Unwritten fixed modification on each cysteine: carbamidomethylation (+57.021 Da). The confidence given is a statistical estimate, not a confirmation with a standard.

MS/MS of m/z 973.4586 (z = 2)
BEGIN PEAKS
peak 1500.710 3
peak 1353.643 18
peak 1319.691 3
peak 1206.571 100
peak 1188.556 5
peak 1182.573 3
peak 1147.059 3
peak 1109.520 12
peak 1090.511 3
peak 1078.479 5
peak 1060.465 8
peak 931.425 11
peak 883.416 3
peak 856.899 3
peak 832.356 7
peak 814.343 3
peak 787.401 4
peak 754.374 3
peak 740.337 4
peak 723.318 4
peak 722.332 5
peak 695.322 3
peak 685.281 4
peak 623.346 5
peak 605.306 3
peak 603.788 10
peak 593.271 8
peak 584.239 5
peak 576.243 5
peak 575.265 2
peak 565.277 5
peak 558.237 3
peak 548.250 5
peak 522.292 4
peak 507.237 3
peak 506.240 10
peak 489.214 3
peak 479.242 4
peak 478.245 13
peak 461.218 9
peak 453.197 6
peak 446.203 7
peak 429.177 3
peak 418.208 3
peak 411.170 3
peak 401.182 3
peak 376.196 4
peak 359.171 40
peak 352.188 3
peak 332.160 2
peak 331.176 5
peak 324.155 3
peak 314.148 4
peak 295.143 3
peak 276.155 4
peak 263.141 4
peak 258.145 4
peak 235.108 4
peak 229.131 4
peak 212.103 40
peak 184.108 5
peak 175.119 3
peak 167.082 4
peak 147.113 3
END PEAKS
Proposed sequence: FSPNFFPPEEMTFVEK, 0.99
Modifications: none
Elemental formula: C93H128N18O26S
Theoretical neutral mass: 1944.8968 Da
Explained intensity: 72%
Bonds covered: 12 of 15
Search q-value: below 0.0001
Source protein: PEGA domain-containing protein (MXAN_5743, Q1D0E3)
Protein positions: 189-204
Protein's organism: Myxococcus xanthus
Observed mass: 1944.903 Da
Residues the ladder does not order: F1-S2, P8-E9, F13-V14
Peak labels:
BEGIN PEAKS
peak 1500.710 3 (y12)
peak 1353.643 18 (y11)
peak 1319.691 3 (?)
peak 1206.571 100 (y10)
peak 1188.556 5 (y10-H2O)
peak 1182.573 3 (?)
peak 1147.059 3 (?)
peak 1109.520 12 (y9)
peak 1090.511 3 (?)
peak 1078.479 5 (?)
peak 1060.465 8 (?)
peak 931.425 11 (?)
peak 883.416 3 (y7)
peak 856.899 3 (?)
peak 832.356 7 (?)
peak 814.343 3 (?)
peak 787.401 4 (?)
peak 754.374 3 (y6)
peak 740.337 4 (b6)
peak 723.318 4 (b6-NH3)
peak 722.332 5 (b6-H2O)
peak 695.322 3 (?)
peak 685.281 4 (internal-PPEEMT)
peak 623.346 5 (y5)
peak 605.306 3 (?)
peak 603.788 10 (y10^2)
peak 593.271 8 (b5)
peak 584.239 5 (internal-PPEEM)
peak 576.243 5 (b5-NH3)
peak 575.265 2 (b5-H2O)
peak 565.277 5 (a5)
peak 558.237 3 (?)
peak 548.250 5 (?)
peak 522.292 4 (y4)
peak 507.237 3 (?)
peak 506.240 10 (internal-PNFF)
peak 489.214 3 (?)
peak 479.242 4 (?)
peak 478.245 13 (?)
peak 461.218 9 (?)
peak 453.197 6 (internal-PPEE)
peak 446.203 7 (b4)
peak 429.177 3 (b4-NH3)
peak 418.208 3 (a4)
peak 411.170 3 (?)
peak 401.182 3 (?)
peak 376.196 4 (?)
peak 359.171 40 (internal-PNF)
peak 352.188 3 (?)
peak 332.160 2 (b3)
peak 331.176 5 (?)
peak 324.155 3 (internal-PPE)
peak 314.148 4 (b3-H2O)
peak 295.143 3 (internal-FF)
peak 276.155 4 (y2)
peak 263.141 4 (?)
peak 258.145 4 (y2-H2O)
peak 235.108 4 (b2)
peak 229.131 4 (?)
peak 212.103 40 (internal-PN)
peak 184.108 5 (internal-PN-CO)
peak 175.119 3 (?)
peak 167.082 4 (?)
peak 147.113 3 (y1)
END PEAKS

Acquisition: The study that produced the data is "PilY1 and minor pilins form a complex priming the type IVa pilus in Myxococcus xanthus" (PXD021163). Organism of origin: Myxococcus xanthus DK 1622. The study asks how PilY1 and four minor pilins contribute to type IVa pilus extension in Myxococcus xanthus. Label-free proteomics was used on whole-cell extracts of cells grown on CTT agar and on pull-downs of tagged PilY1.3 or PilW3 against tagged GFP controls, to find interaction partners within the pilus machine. The enzyme used for digestion was trypsin. The instrument in this experiment was Q Exactive.